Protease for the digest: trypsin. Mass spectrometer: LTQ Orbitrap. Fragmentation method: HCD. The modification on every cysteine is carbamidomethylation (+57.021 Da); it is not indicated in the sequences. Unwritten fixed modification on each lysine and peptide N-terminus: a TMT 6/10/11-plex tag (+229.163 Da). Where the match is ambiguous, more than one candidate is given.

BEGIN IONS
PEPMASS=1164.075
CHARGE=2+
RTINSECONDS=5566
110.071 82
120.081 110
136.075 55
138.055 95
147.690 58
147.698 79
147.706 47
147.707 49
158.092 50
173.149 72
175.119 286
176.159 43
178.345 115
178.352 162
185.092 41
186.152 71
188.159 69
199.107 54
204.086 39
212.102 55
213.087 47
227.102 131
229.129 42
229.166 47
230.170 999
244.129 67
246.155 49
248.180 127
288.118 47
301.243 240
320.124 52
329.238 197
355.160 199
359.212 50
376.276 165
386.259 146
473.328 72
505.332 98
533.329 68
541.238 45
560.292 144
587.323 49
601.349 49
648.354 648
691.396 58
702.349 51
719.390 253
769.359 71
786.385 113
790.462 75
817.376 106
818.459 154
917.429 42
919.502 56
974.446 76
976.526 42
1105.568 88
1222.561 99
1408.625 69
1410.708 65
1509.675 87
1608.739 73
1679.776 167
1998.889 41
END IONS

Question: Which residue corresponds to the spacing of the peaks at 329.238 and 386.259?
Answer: They sit 57.021 apart, and that matches glycine (G) (residue mass 57.021).

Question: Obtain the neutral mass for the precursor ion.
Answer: 2326.135 Da, obtained as 2 × (m/z − 1.00728).

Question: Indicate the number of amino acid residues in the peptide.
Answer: Number of residues: 19.

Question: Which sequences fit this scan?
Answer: VGFDAVTGEFTGMPEQWAR (0.90)

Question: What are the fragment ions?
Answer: 120.08 immonium F | 158.09 y1-NH3 | 175.12 y1 | 199.11 internal-PE-CO | 227.10 internal-PE | 229.13 y2-NH3 | 230.17 tag ion | 246.16 y2 | 288.12 internal-TGE | 301.24 a1 | 320.12 internal-GFD | 329.24 b1 | 355.16 internal-PEQ | 386.26 b2 | 505.33 a3 | 533.33 b3 | 541.24 internal-PEQW | 560.29 y4 | 648.35 b4 | 691.40 a5 | 719.39 b5 | 769.36 y6-NH3 | 786.39 y6 | 790.46 a6 | 818.46 b6 | 917.43 y7 | 919.50 b7 | 974.45 y8 | 976.53 b8 | 1105.57 b9 | 1222.56 y10 | 1408.63 y12 | 1410.71 b12 | 1509.68 y13 | 1608.74 y14 | 1679.78 y15 | 1998.89 y18